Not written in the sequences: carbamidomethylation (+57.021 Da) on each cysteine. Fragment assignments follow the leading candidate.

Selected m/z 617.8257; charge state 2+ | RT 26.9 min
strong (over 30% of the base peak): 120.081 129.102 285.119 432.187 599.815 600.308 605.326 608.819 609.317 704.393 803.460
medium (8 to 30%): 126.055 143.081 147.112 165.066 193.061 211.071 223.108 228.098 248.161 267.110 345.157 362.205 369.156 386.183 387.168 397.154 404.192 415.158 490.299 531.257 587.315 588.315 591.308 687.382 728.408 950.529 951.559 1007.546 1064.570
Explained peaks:
  120.081 Imm-F
  129.102 y1-18
  143.081 a1
  147.112 y1
  211.071 b2-17
  228.098 b2
  248.161 y2
  267.110 b3-18
  285.119 b3
  362.205 y3
  404.192 a4
  415.158 b4-17
  432.187 b4
  490.299 y4
  531.257 b5
  587.315 y5-18
  605.326 y5
  608.819 prec-18^2+
  609.317 prec-17^2+
  704.393 y6
  803.460 y7
  950.529 y8
  1007.546 y9
  1064.570 y10
Peptide: (+42.01)-QGGFVVDKNTK, probability 0.99
Mods: acetylation on the N-terminus | Theoretical neutral mass: 1233.6354 Da | Precursor mass error: +1.2 ppm | Intensity explained: 71% | Bonds covered: 10 of 10 | Protein's organism: Homo sapiens

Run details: This one is from Homo sapiens. The enzyme used for digestion was trypsin. Fragmentation mode: HCD.